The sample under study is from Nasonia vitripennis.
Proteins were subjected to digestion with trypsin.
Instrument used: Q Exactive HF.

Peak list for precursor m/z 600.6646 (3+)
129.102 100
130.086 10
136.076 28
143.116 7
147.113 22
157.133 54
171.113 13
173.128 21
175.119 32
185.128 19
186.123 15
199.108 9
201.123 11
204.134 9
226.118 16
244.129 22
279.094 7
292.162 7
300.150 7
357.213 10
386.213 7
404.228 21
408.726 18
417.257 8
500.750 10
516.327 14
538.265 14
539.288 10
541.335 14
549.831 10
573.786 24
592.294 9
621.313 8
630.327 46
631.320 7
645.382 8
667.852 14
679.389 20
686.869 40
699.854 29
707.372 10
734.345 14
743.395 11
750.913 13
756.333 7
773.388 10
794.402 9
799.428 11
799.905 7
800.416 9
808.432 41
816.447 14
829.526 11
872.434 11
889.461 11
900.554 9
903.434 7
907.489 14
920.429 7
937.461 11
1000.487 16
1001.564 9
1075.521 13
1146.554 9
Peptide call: AIDKLLASGDHYVNKR [almost certain]
Modifications: none
Monoisotopic mass: 1798.9690 Da
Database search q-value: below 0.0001
Protein's organism: Nasonia vitripennis
Fragment assignments: 136.076 [imm. Y], 157.133 [a2], 175.119 [y1], 185.128 [b2], 244.129 [int DK], 300.150 [b3], 357.213 [int IDK], 408.726 [y6 2+], 417.257 [y3], 516.327 [y4], 538.265 [y9 2+], 539.288 [y14 3+], 541.335 [b5], 573.786 [y10 2+], 621.313 [y11-H2O 2+], 630.327 [y11 2+], 679.389 [y5], 686.869 [y12 2+], 750.913 [y13 2+], 799.428 [y6-NH3], 799.905 [y14-NH3 2+], 808.432 [y14 2+], 816.447 [y6], 1075.521 [y9], 1146.554 [y10]